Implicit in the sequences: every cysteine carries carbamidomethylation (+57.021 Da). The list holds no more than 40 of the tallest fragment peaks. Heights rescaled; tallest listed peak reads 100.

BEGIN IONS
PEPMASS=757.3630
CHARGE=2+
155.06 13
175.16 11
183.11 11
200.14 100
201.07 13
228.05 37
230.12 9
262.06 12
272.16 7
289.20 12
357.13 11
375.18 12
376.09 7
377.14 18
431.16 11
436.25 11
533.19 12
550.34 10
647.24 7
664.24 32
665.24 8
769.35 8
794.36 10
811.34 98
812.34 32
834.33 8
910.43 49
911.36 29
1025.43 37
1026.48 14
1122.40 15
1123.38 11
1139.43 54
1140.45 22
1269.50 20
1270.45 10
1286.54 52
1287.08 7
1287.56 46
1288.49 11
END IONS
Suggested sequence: NIFNDVFNNFNR
Match probability: 0.99
Mods: none | Formula: C68H96N20O20 | Calculated monoisotopic mass: 1512.7110 Da | Intensity explained: 81% | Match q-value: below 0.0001 | Protein match: ABC transporter related (Tery_0331, Q119L9) | Position in protein: 208-219 | Protein's organism: Trichodesmium erythraeum | Order not shown by the fragments: N1-I2
What each peak is:
175.16,y1
200.14,a2
228.05,b2
272.16,y2-NH3
289.20,y2
357.13,b3-H2O
375.18,b3
436.25,y3
533.19,y4-NH3
550.34,y4
647.24,y5-NH3
664.24,y5
665.24,y5 M+1
794.36,y6-NH3
811.34,y6
812.34,y6 M+1
910.43,y7
911.36,y7 M+1
1025.43,y8
1026.48,y8 M+1
1122.40,y9-NH3
1123.38,y9-NH3 M+1
1139.43,y9
1140.45,y9 M+1
1269.50,y10-NH3
1270.45,y10-NH3 M+1
1286.54,y10

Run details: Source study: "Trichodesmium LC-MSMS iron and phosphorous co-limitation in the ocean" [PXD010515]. The biological material was derived from Trichodesmium erythraeum IMS101. Conditions of this sample: strain: IMS101. Peptides were produced with trypsin as the protease. The instrument was Orbitrap Fusion. Expect fragment mass errors of up to 0.5 m/z.